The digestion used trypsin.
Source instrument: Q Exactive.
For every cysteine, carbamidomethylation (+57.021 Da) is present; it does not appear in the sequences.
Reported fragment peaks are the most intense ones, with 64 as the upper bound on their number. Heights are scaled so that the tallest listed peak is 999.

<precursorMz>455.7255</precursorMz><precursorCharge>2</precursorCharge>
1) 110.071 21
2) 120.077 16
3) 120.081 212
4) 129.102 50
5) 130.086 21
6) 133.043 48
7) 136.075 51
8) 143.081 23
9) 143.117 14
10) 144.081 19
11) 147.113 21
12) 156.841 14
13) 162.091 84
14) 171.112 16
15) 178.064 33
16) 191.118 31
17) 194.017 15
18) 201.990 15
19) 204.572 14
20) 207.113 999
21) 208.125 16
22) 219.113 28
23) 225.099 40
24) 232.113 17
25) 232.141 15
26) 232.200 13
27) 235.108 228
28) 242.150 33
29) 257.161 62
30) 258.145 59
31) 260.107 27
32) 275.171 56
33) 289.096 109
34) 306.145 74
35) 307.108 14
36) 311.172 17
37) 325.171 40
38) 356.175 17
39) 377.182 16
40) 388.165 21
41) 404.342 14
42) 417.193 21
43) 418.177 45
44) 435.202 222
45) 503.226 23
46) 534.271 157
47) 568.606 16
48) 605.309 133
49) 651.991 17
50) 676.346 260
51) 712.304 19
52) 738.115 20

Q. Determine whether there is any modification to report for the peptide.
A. The answer is no.

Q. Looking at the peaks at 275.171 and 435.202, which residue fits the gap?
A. It works out to 160.031, which fits cysteine (C) with carbamidomethylation (residue mass 160.031).

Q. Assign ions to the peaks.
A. y1 +K = 147.113 | y2 +Q = 275.171 | y3 +C = 435.202 | y4 +V = 534.271 | y5 +A = 605.309 | y6 +A = 676.346 | b2 +SF = 235.108 | b3 +A = 306.145 | b4 +A = 377.182 | y1-H2O = 129.102 | y1-NH3 = 130.086 | y2-H2O = 257.161 | y2-NH3 = 258.145 | y3-H2O = 417.193 | y3-NH3 = 418.177 | a2 = 207.113 | int AA = 143.081 | int AV-CO = 143.117 | int AV = 171.112 | int FA-CO = 191.118 | int FA = 219.113 | int VC-CO = 232.113 | int AAV = 242.150 | int VC = 260.107 | int CQ = 289.096 | int VCQ = 388.165 | Imm-F = 120.081 | Imm-C(cam) = 133.043

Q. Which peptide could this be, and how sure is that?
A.
1) SFAAVCQK (confident)